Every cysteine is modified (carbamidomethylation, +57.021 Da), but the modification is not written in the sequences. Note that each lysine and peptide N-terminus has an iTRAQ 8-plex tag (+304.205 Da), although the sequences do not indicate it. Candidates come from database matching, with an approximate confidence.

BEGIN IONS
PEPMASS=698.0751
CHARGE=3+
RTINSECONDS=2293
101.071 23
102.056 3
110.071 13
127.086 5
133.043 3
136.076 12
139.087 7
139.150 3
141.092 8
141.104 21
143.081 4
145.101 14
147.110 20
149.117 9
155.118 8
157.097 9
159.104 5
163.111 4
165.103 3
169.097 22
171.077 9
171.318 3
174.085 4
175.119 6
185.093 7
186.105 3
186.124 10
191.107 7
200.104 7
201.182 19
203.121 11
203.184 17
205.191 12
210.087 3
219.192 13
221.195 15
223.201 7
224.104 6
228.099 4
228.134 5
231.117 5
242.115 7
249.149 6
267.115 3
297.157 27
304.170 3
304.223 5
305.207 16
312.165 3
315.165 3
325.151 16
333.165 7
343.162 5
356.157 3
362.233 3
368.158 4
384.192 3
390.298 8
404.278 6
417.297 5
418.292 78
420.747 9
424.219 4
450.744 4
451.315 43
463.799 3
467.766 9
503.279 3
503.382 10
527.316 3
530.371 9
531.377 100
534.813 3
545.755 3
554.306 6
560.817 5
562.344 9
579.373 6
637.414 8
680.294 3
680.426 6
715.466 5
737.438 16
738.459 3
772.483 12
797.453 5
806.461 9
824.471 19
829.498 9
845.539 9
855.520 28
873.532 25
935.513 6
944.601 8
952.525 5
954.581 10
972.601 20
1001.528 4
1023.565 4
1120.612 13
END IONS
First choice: LLPSGTVPAQSGTQK
Chance of being right: 0.99
PTMs: only the fixed ones
Formula: C78[13C]14H158N24[15N]2O28
Mass error: -5.5 ppm
Intensity explained: 51%
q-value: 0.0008
Source protein: Interferon regulatory factor 9 (IRF9, A0A452ETS1)
Ion assignments:
451.32 y1
579.37 y2
680.43 y3
737.44 y4
824.47 y5
952.53 y6
1023.57 y7
1120.61 y8
560.82 y8 2+
418.29 b1
531.38 b2
715.47 b4
772.48 b5
873.53 b6
972.60 b7
562.34 y2-NH3
806.46 y5-H2O
935.51 y6-NH3
467.77 y6-H2O 2+
503.28 y7-H2O 2+
855.52 b6-H2O
954.58 b7-H2O
390.30 a1
503.38 a2
845.54 a6
944.60 a7
157.10 int PS-CO
169.10 int PA
185.09 int PS
101.07 immonium Q

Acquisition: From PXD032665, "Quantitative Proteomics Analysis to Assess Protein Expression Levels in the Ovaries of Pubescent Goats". Organism of origin: Capra hircus. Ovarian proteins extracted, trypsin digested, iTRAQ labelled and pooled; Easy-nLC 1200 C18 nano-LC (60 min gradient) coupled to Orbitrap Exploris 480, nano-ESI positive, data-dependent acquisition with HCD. Recorded for this sample: strain: Anhui white goat; material: ovary; itraq mix: prepubertal and pubertal ovaries. Proteolysis was carried out with trypsin.